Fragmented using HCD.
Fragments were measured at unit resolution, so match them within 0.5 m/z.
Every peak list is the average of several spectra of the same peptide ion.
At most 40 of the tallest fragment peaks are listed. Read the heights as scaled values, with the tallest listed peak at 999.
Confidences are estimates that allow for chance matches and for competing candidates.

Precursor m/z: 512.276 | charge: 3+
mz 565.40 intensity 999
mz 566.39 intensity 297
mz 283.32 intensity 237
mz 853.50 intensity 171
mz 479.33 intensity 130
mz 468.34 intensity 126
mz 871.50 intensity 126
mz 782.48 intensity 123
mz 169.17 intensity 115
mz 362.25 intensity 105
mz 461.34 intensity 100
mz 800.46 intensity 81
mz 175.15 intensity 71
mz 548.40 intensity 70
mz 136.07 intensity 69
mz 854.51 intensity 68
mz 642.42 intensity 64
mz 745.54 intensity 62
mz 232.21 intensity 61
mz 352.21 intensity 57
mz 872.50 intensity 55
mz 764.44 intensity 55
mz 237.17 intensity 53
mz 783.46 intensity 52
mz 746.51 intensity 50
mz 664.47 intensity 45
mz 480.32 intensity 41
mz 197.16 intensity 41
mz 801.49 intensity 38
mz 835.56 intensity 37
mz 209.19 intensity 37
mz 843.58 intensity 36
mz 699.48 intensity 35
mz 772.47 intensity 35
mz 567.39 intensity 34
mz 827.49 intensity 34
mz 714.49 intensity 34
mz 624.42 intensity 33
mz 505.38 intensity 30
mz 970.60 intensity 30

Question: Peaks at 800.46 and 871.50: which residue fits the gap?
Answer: Subtraction gives 71.04, which matches the residue mass of alanine (A) (71.04).

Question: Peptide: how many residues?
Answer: 14 residues.

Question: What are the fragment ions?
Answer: {"175.15": "y1 +R", "232.21": "y2 +G", "468.34": "y4 +VH", "565.40": "y5 +P", "283.32": "y5++", "664.47": "y6 +V", "479.33": "b4", "642.42": "b5 +Y", "699.48": "b6 +G", "800.46": "b7 +T", "871.50": "b8 +A", "970.60": "b9 +V", "548.40": "y5-NH3", "362.25": "b3-H2O", "461.34": "b4-H2O", "624.42": "b5-H2O", "782.48": "b7-H2O", "853.50": "b8-H2O", "136.07": "imm. Y", "480.32": "b4 M+1", "566.39": "y5 M+1", "783.46": "b7-H2O M+1", "801.49": "b7 M+1", "854.51": "b8-H2O M+1", "872.50": "b8 M+1"}

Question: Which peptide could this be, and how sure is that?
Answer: ELHVYGTAVPVHGR
Estimated confidence: high, 99%

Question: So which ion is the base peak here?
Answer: The identity of the m/z 565.40 peak is y5: the last 5 residues (PVHGR), charge 1+.

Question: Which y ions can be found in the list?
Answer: y1, y2, y4, y5 and y6.